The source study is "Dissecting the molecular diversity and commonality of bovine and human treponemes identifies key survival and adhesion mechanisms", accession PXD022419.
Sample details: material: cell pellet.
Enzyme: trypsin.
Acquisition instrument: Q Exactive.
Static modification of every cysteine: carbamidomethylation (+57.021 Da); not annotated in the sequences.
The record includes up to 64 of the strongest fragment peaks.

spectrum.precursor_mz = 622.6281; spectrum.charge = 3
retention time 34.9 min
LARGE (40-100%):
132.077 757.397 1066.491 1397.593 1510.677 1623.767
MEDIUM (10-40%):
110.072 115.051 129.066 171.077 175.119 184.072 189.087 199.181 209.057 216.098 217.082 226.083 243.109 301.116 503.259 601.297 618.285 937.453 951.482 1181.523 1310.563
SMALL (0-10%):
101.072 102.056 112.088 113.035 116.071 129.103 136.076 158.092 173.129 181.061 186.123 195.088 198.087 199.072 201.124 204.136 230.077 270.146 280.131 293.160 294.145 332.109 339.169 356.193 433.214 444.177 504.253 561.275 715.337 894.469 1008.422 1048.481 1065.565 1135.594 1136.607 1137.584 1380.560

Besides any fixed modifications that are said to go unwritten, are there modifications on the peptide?
Nope.

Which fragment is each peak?
y1 +R: 175.12
y4 +AQE: 503.26
y5 +D: 618.29
y7 +YR: 937.45
y8 +E: 1066.49
y9 +D: 1181.52
y10 +E: 1310.56
y11 +S: 1397.59
y12 +L: 1510.68
y13 +L: 1623.77
b2 +NQ: 243.11
b3 +L: 356.19
y1-NH3: 158.09
y8-H2O: 1048.48
y11-NH3: 1380.56
b2-NH3: 226.08
b3-NH3: 339.17
int. LS-CO: 173.13
int. SE-CO: 189.09
int. SE-H2O: 199.07
int. LS: 201.12
int. SE: 217.08
int. SED: 332.11
imm. Q: 101.07
imm. E: 102.06
imm. R-NH3: 112.09
imm. Y: 136.08

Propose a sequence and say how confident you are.
1) NQLLSEDEYRDAQER - 99%